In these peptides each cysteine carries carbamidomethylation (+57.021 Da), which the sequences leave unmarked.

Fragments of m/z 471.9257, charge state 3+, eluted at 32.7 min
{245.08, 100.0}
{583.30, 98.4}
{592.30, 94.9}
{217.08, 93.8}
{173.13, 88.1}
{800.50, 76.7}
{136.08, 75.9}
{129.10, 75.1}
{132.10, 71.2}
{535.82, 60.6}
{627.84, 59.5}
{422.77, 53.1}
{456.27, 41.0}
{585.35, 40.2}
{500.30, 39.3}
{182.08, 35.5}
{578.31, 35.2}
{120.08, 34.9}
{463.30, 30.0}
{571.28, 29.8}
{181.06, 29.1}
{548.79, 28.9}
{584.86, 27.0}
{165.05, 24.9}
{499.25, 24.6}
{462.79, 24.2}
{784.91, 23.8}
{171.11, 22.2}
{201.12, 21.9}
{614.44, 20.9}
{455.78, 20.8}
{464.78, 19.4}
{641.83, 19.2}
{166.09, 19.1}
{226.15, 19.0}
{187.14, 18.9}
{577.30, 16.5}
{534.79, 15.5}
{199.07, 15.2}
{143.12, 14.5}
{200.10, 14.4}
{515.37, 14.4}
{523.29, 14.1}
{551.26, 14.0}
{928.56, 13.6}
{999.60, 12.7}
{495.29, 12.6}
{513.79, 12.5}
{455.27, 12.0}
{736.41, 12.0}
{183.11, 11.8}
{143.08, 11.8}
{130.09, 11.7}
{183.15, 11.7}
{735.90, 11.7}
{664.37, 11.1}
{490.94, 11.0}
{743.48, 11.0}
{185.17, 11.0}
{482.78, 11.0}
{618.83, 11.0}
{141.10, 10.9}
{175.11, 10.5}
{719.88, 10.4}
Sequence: DEVAAQGEVVRKL
ID confidence: almost certain
Runners-up: none in contention
Mods: none
Protein: Bifunctional glutamate/proline--tRNA ligase (EPRS1, P07814)
Protein's organism: Homo sapiens
Stretches of unproven order: D1-E2, V10-K12
Fragment ions: 132.10: y(1), 217.08: a(2), 245.08: b(2), 455.78: y(8)-H2O^2+, 456.27: y(8)-NH3^2+, 464.78: y(8)^2+, 500.30: y(9)^2+, 515.37: y(4), 535.82: y(10)^2+, 585.35: y(11)^2+, 614.44: y(5), 743.48: y(6), 800.50: y(7), 928.56: y(8), 999.60: y(9)

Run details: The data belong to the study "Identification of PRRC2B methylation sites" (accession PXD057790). The specimen is from Homo sapiens. Recorded for this sample: strain: HEK 293T; extract: chymotrypsin digest. The enzyme used for digestion was chymotrypsin. Fragment spectra were generated by HCD and measured on Q Exactive.